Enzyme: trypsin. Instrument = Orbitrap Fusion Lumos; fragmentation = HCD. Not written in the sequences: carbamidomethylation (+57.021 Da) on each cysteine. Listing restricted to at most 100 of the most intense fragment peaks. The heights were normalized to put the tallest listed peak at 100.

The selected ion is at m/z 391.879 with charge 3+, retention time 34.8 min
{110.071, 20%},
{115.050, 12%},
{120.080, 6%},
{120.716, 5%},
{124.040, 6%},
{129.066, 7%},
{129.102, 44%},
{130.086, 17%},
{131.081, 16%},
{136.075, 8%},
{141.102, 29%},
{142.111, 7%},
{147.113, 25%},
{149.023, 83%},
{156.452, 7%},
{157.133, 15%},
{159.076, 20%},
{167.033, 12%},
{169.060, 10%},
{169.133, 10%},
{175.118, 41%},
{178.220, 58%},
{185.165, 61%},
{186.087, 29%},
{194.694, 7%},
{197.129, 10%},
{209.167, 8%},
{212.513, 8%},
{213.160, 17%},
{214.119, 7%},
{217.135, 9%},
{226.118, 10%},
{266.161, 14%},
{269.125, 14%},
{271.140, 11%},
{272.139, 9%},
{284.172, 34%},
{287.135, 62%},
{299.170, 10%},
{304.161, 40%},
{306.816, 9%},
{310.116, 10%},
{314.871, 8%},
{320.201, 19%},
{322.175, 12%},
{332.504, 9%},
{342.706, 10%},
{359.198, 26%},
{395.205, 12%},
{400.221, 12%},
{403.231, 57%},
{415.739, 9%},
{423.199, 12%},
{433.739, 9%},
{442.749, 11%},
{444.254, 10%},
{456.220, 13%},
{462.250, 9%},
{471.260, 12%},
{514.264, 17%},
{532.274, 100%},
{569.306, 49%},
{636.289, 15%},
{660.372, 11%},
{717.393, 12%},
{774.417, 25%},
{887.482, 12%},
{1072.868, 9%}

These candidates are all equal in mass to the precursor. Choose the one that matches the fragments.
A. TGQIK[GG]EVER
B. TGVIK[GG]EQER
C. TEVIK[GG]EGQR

Answer: A, TGQIK[GG]EVER.

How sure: 99%
Fragment annotation: 175.118: y1, 304.161: y2, 403.231: y3, 532.274: y4, 774.417: y5, 887.482: y6, 444.254: y6 2+, 159.076: b2, 287.135: b3, 400.221: b4, 514.264: y4-H2O, 269.125: b3-H2O, 131.081: a2, 299.170: internal-GQI, 471.260: internal-K[GG]EV